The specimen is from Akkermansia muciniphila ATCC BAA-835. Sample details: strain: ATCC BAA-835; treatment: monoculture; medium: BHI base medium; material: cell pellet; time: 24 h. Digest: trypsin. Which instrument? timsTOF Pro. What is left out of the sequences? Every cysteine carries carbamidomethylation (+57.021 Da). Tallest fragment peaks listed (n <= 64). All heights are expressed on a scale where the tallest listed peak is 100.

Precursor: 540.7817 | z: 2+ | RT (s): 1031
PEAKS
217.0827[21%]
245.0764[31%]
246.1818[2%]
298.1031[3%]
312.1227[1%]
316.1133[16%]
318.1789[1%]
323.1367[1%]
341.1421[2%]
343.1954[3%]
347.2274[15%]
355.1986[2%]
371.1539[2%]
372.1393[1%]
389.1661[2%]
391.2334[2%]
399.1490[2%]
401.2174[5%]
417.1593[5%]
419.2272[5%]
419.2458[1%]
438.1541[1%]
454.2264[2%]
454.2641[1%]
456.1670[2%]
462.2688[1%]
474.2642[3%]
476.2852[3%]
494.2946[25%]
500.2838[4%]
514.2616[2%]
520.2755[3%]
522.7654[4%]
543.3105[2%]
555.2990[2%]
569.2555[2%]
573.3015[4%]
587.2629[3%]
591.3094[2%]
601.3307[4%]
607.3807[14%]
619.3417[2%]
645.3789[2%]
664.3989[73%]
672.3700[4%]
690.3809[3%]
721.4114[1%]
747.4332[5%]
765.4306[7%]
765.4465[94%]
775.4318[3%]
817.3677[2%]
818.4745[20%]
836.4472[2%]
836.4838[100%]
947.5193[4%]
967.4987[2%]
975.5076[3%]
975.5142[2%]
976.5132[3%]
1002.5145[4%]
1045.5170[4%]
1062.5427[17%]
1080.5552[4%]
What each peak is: y2 = 246.1818 | y3 = 347.2274 | y4 = 494.2946 | y5 = 607.3807 | y6 = 664.3989 | y7 = 765.4465 | y8 = 836.4838 | b2 = 245.0764 | b3 = 316.1133 | b4 = 417.1593 | b6 = 587.2629 | y4-H2O = 476.2852 | y7-H2O = 747.4332 | y8-H2O = 818.4745 | y9-H2O = 947.5193 | y9-H2O 2+ = 474.2642 | b3-H2O = 298.1031 | b4-H2O = 399.1490 | b5-H2O = 456.1670 | b6-H2O = 569.2555 | b8-H2O = 817.3677 | a2 = 217.0827 | a4 = 389.1661 | prec = 1080.5552 | GLF internal = 318.1789 | ATGL internal = 343.1954 | TGLF internal = 419.2272
Candidates:
#1 DEATGLFTVK (99%)
Elemental formula: C48H77N11O17
Theoretical neutral mass: 1079.5499 Da
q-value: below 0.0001
Source protein: Thioredoxin reductase (Amuc_1269, B2URK9)
Organism: Akkermansia muciniphila